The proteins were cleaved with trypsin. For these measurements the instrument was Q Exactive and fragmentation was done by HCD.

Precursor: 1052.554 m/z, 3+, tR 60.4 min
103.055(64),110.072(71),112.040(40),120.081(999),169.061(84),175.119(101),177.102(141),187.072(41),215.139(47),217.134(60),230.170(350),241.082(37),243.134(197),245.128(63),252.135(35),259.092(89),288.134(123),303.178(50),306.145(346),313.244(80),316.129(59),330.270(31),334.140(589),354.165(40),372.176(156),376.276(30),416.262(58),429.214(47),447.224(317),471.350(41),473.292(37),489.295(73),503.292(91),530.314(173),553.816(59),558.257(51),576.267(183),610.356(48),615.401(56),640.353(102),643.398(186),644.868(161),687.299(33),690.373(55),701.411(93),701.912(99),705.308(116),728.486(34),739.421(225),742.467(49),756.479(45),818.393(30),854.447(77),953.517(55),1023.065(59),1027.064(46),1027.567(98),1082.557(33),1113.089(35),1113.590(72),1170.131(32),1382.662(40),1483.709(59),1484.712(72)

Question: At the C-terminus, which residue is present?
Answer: Arginine, i.e. R.

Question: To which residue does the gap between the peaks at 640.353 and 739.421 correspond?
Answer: Gap 99.068: valine (V), residue mass 99.068.

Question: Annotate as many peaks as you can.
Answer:
175.12: y1 +R
303.18: y3 +GA
416.26: y4 +L
503.29: y5 +S
640.35: y6 +H
739.42: y7 +V
854.45: y8 +D
953.52: y9 +V
1082.56: y10 +E
1382.66: y14
1483.71: y15 +T
1027.06: y18++ +K(+229.16)LV
1113.09: y20++ +GD
187.07: b2 +(+42.01)-SG
334.14: b3 +F
447.22: b4 +L
576.27: b5 +E
705.31: b6 +E
818.39: b7 +L
169.06: b2-H2O
316.13: b3-H2O
429.21: b4-H2O
558.26: b5-H2O
687.30: b6-H2O
306.15: a3
215.14: int LE-CO
241.08: int EE-H2O
243.13: int LE
259.09: int EE
354.17: int LEE-H2O
372.18: int LEE
471.35: int K(+229.16)L
473.29: int DK(+229.16)
530.31: int GDK(+229.16)
643.40: int LGDK(+229.16)
110.07: Imm-H
120.08: Imm-F
230.17: cleaved tag
1027.57: y18++ iso1
1113.59: y20++ iso1
1484.71: y15 iso1

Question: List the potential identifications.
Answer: (+42.01)-SGFLEELLGDK(+229.16)LVTGGGEEVDVHSLGAR - 99%

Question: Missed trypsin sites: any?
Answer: 1, after K11.

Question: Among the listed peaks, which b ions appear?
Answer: b2, b3, b4, b5, b6 and b7.

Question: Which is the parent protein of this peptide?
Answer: Nucleoredoxin (Nxn, P97346), residues 2 to 29.

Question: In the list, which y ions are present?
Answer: y1, y3, y4, y5, y6, y7, y8, y9, y10, y14, y15, y18 and y20.